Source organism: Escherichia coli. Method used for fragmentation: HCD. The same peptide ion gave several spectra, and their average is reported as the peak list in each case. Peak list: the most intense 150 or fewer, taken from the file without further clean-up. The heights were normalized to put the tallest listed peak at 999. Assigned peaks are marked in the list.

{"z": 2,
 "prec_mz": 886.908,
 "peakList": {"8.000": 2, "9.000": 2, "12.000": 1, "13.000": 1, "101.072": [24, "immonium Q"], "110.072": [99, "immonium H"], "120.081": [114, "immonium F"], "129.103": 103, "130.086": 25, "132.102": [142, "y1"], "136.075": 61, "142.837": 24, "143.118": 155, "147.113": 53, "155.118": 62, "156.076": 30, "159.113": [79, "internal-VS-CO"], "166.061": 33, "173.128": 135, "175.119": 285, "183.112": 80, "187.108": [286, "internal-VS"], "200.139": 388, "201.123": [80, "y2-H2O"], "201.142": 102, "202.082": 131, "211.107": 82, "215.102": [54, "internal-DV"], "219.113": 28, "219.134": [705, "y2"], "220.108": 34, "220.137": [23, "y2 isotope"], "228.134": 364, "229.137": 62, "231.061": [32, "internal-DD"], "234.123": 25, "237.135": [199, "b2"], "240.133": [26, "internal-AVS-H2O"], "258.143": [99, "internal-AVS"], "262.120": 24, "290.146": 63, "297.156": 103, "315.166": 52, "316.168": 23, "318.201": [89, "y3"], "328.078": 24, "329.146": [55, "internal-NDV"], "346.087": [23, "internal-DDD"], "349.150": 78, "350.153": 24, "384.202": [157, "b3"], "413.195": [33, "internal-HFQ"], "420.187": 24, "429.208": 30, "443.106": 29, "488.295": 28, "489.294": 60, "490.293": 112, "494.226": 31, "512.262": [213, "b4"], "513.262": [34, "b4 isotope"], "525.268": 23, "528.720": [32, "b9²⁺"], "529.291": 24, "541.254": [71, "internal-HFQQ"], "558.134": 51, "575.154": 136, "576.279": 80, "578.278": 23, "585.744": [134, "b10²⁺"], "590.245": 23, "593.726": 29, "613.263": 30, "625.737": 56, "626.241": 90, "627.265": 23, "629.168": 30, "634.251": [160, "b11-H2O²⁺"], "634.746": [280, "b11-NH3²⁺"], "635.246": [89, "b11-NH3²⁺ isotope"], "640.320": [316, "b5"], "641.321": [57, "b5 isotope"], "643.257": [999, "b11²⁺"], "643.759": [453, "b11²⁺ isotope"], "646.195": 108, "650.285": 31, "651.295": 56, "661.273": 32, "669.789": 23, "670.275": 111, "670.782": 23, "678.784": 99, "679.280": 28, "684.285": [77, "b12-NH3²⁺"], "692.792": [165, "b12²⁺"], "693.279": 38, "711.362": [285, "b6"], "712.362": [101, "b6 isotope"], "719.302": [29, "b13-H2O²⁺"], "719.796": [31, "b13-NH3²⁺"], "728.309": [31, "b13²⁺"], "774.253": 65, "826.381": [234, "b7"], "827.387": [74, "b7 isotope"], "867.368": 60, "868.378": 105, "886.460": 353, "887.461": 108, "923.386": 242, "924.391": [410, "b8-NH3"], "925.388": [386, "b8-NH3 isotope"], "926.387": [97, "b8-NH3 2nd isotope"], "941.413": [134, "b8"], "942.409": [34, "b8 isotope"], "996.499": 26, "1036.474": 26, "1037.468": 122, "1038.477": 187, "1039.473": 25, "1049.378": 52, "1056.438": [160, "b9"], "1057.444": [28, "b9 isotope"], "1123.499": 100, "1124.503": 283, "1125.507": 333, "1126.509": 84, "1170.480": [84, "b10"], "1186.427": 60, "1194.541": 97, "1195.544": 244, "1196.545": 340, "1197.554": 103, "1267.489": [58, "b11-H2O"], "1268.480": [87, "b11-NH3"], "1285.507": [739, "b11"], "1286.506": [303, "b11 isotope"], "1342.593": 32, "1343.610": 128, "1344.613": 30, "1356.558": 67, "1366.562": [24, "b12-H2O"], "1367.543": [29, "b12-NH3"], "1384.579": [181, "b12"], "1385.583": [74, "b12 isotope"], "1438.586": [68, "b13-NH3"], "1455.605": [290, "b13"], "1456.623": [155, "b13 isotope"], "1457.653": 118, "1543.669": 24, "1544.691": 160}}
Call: VHFQQADDDNDVAVSL
How sure: 99%
Next best: none
Theoretical neutral mass: 1771.8013 Da
Share of listed intensity explained: 55%
Source protein: PTS system galactitol-specific EIIA component (gatA, P69828)
Protein positions: 82-97
Taxon: Escherichia coli
Residues the ladder does not order: V1-H2